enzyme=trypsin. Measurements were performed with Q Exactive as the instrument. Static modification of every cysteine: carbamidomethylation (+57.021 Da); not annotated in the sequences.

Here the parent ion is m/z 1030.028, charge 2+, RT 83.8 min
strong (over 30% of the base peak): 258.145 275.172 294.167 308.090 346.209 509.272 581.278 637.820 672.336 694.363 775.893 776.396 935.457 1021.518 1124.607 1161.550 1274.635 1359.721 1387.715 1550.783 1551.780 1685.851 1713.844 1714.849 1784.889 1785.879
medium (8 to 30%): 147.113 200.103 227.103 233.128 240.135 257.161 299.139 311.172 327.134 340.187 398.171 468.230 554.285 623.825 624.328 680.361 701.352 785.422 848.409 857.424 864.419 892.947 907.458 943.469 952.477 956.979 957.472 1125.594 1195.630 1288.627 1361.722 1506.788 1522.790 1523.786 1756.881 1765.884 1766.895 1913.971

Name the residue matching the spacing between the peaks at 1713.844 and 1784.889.
Observed difference: 71.045. Matching residue: alanine (A). Residue mass: 71.037.

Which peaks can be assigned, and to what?
694.363: b11++
346.209: y3
935.457: b7
637.820: b10++
509.272: y4
1387.715: b11
1551.780: b12 M+1
1550.783: b12
1785.879: b14 M+1
1714.849: b13 M+1
672.336: y5
1021.518: parent-NH3++
1161.550: b9
776.396: b12++ M+1
258.145: y2-NH3
581.278: b9++
1274.635: b10
1784.889: b14
275.172: y2
775.893: b12++
1713.844: b13
294.167: b2
1685.851: a13
1124.607: y9
1359.721: a11
864.419: b6
857.424: b13++
257.161: y2-H2O
1523.786: a12 M+1
1522.790: a12
1756.881: a14
892.947: b14++
1766.895: y14 M+1
147.113: y1
907.458: a7
785.422: y6
340.187: int PEL
957.472: b15++ M+1
1765.884: y14
701.352: b5
327.134: int YY
1195.630: y10
554.285: b4
299.139: int YY-CO
943.469: y15-NH3++
227.103: int PE
200.103: int AQ
398.171: int YYA
956.979: b15++

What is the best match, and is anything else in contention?
RHPYFYAPELLYYAQK - very high, 99%

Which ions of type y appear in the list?
y1, y2, y3, y4, y5, y6, y9, y10 and y14.